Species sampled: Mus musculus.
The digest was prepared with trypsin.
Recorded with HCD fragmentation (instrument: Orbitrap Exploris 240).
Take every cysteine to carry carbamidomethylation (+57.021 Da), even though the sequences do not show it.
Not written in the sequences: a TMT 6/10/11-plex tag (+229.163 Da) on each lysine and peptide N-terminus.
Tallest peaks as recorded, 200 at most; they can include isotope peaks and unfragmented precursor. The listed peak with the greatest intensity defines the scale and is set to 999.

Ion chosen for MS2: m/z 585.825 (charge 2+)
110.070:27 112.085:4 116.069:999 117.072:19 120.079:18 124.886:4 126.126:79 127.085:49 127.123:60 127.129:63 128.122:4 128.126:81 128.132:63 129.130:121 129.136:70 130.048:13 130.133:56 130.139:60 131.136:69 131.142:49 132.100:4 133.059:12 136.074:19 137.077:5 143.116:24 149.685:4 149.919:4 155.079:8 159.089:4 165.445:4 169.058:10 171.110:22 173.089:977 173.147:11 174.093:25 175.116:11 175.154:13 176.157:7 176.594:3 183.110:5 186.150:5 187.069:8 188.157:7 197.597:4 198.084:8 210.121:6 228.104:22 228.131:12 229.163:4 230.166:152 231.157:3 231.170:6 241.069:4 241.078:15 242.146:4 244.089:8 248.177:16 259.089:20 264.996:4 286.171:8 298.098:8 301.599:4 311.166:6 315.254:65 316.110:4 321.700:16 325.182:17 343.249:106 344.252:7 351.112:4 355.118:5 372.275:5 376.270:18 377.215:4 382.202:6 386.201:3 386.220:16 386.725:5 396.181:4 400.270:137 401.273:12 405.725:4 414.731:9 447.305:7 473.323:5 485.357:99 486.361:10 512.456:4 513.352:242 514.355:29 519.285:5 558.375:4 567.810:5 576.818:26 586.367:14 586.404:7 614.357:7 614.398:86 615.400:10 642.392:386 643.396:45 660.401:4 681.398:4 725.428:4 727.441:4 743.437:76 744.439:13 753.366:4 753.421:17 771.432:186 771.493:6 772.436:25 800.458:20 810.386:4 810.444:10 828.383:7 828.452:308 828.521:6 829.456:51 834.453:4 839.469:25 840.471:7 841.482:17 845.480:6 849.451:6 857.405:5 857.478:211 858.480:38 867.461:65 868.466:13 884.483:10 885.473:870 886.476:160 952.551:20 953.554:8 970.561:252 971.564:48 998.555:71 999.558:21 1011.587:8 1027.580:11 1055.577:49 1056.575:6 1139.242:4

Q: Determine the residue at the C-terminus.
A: The residue is proline (P).

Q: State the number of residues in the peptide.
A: Number of residues: 10.

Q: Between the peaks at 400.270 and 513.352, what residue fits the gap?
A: Observed difference: 113.082. Matching residue: leucine or isoleucine (L/I). Residue mass: 113.084.

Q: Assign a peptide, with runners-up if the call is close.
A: LGLEEGGLGP
Confidence: almost certain, 99%

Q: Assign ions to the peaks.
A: 116.069 y1, 117.072 y1 iso1, 126.126 reporter ion, 127.123 reporter ion, 127.129 reporter ion, 128.122 reporter ion, 128.126 reporter ion, 128.132 reporter ion, 129.130 reporter ion, 129.136 reporter ion, 130.133 reporter ion, 130.139 reporter ion, 131.136 reporter ion, 131.142 reporter ion, 143.116 int(GL-CO), 155.079 y2-H2O, 169.058 int(EG-H2O), 171.110 int(GL), 173.089 y2, 174.093 y2 iso1, 187.069 int(EG), 228.131 int(GGL), 230.166 whole tag, 231.170 whole tag iso1, 241.078 int(EE-H2O), 244.089 int(EGG), 259.089 int(EE), 286.171 y3, 298.098 int(EEG-H2O), 315.254 a1, 316.110 int(EEG), 325.182 y4-H2O, 343.249 b1, 344.252 b1 iso1, 372.275 a2, 400.270 b2, 401.273 b2 iso1, 485.357 a3, 486.361 a3 iso1, 513.352 b3, 514.355 b3 iso1, 576.818 p-H2O++, 614.398 a4, 615.400 a4 iso1, 642.392 b4, 643.396 b4 iso1, 743.437 a5, 744.439 a5 iso1, 753.366 y8-H2O, 753.421 b5-H2O, 771.432 b5, 772.436 b5 iso1, 800.458 a6, 810.386 y9-H2O, 810.444 b6-H2O, 828.452 b6, 829.456 b6 iso1, 857.478 a7, 858.480 a7 iso1, 867.461 b7-H2O, 868.466 b7-H2O iso1, 885.473 b7, 886.476 b7 iso1, 970.561 a8, 971.564 a8 iso1, 998.555 b8, 999.558 b8 iso1, 1027.580 a9, 1055.577 b9, 1056.575 b9 iso1